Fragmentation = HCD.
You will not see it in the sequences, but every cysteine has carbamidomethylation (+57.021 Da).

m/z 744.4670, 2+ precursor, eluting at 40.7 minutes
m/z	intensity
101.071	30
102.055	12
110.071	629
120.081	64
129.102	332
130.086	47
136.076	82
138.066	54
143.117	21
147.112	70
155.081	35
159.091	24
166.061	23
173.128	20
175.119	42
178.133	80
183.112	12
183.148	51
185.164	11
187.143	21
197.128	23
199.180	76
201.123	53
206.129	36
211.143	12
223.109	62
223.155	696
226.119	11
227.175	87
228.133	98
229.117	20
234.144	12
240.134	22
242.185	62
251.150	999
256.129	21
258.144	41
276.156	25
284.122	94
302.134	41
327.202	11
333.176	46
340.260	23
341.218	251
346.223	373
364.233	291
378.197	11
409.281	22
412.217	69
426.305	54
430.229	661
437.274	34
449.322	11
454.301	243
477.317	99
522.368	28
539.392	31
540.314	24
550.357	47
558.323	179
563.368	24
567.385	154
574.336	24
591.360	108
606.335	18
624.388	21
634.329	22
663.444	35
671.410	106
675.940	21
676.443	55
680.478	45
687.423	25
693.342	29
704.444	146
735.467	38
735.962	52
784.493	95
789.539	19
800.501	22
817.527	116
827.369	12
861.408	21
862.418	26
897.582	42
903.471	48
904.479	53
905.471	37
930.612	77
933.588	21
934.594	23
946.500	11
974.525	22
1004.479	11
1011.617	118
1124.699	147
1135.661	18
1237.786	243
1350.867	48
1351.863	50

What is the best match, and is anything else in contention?
HLILNLILKPGEK - 99%

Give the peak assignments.
102.06: E immonium | 110.07: H immonium | 129.10: y1-H2O | 130.09: y1-NH3 | 147.11: y1 | 155.08: int. PG | 199.18: int. LI-CO | 223.16: a2 | 227.18: int. LI | 228.13: int. LN | 242.19: int. LK | 251.15: b2 | 258.14: y2-H2O | 276.16: y2 | 284.12: int. PGE | 327.20: y6-H2O^2 | 333.18: y3 | 340.26: int. LIL | 341.22: int. ILN | 346.22: b3-H2O | 364.23: b3 | 412.22: y4-H2O | 430.23: y4 | 449.32: a4 | 454.30: int. LILN | 477.32: b4 | 540.31: y5-H2O | 558.32: y5 | 563.37: a5 | 574.34: b5-NH3 | 591.36: b5 | 671.41: y6 | 675.94: y12^2 | 687.42: b6-NH3 | 704.44: b6 | 735.47: precursor-H2O^2 | 735.96: precursor-H2O^2 isotope | 784.49: y7 | 800.50: b7-NH3 | 817.53: b7 | 897.58: y8 | 930.61: b8 | 1011.62: y9 | 1124.70: y10 | 1237.79: y11 | 1350.87: y12 | 1351.86: y12 isotope

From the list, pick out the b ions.
b2, b3, b4, b5, b6, b7 and b8.

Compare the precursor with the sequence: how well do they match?
The error is -2.7 ppm, given a calculated m/z of 744.4690.